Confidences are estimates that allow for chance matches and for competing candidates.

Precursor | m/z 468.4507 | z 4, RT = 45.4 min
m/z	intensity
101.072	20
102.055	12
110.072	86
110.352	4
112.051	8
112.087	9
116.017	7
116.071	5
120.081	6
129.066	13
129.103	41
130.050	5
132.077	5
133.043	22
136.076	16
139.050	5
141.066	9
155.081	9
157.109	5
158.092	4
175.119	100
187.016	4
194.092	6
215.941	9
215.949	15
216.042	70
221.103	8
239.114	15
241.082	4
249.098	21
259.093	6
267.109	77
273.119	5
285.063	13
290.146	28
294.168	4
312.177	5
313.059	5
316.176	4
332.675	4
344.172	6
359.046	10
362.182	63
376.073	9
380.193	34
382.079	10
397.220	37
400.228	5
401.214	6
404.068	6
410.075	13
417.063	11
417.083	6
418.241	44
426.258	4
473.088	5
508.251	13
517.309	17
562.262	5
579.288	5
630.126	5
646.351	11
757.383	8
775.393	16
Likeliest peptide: HELQANC[Carbamidomethyl]Y[Phospho]EEVKDR (0.99)
Mods: carbamidomethylation on C7 and phosphorylation on Y8 | Calculated mass: 1869.7717 Da | Explained intensity: 71%
What each peak is: imm. Q (101.072) | imm. E (102.055) | imm. H (110.072) | imm. R-NH3 (112.087) | imm. C(cam) (133.043) | imm. Y (136.076) | y1-H2O (157.109) | y1-NH3 (158.092) | y1 (175.119) | imm. Y(ph) (216.042) | a2 (239.114) | int EE-H2O (241.082) | b2-H2O (249.098) | int EE (259.093) | b2 (267.109) | y2-NH3 (273.119) | y2 (290.146) | b3-H2O (362.182) | int C[Carbamidomethyl]Y[Phospho]-CO (376.073) | b3 (380.193) | y3-H2O (400.228) | y3-NH3 (401.214) | int C[Carbamidomethyl]Y[Phospho] (404.068) | y3 (418.241) | b4 (508.251) | y4 (517.309) | b5-NH3 (562.262) | b5 (579.288) | y5 (646.351) | y6-H2O (757.383) | y6 (775.393)

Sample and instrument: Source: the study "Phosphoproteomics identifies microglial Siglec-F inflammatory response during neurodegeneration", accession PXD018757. The sample was prepared from Mus musculus. Sample conditions: method: TMT labelled, phosphopeptide enrichment, LC-MS/MS; extract: phosphotyrosine enrichment. Protein cleavage by trypsin. Precursor fragmentation: HCD.